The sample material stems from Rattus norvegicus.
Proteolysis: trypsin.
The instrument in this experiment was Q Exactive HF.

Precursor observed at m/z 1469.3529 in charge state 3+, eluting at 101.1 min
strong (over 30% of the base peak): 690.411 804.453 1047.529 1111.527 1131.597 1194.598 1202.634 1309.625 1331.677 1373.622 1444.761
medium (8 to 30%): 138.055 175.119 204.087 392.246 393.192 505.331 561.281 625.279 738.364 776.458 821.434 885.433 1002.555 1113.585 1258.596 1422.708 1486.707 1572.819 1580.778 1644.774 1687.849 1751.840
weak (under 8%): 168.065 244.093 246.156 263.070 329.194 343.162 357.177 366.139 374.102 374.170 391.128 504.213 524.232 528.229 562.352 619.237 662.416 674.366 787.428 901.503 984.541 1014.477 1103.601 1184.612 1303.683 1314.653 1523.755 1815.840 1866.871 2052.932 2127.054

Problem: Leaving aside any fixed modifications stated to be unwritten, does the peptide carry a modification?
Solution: Yes. Reportable: a TMTpro tag on the N-terminus, oxidation on M14 and oxidation on M35.

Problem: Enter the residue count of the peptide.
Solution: Its length is 37 residues.

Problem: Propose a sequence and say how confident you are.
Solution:
1. (tmtpro)-SLGQNPTEAELQDM(ox)INEVDADGNGTIDFPEFLTMM(ox)AR - very likely, 95%

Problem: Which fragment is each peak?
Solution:
175.119 → y1+ +R
246.156 → y2+ +A
393.192 → y3+ +M(ox)
524.232 → y4+ +M
625.279 → y5+ +T
738.364 → y6+ +L
885.433 → y7+ +F
1014.477 → y8+ +E
1111.527 → y9+ +P
1258.596 → y10+ +F
1373.622 → y11+ +D
1486.707 → y12+ +I
1644.774 → y14+ +GT
1815.840 → y16+ +GN
392.246 → b1+ +(tmtpro)-S
505.331 → b2+ +L
562.352 → b3+ +G
690.411 → b4+ +Q
804.453 → b5+ +N
901.503 → b6+ +P
1002.555 → b7+ +T
1131.597 → b8+ +E
1202.634 → b9+ +A
1331.677 → b10+ +E
1444.761 → b11+ +L
1572.819 → b12+ +Q
1687.849 → b13+ +D
329.194 → y3-CH4SO+
561.281 → y5-CH4SO+
674.366 → y6-CH4SO+
821.434 → y7-CH4SO+
1047.529 → y9-CH4SO+
1194.598 → y10-CH4SO+
1309.625 → y11-CH4SO+
1422.708 → y12-CH4SO+
1523.755 → y13-CH4SO+
1580.778 → y14-CH4SO+
1751.840 → y16-CH4SO+
1866.871 → y17-CH4SO+
2052.932 → y19-CH4SO+
787.428 → b5-NH3+
984.541 → b7-H2O+
1113.585 → b8-H2O+
1314.653 → b10-NH3+
2127.054 → b17-CH4SO+
662.416 → a4+
776.458 → a5+
1103.601 → a8+
1303.683 → a10+
244.093 → internal QD
263.070 → internal DM(ox)
343.162 → internal NEV
357.177 → internal LQD
374.170 → internal FPE
391.128 → internal QDM(ox)
504.213 → internal LQDM(ox)
528.229 → internal PTEAE

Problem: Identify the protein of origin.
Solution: Calmodulin-1 (Calm1, P0DP29), residues 39 to 75; it is shared, with other genes numbering 3.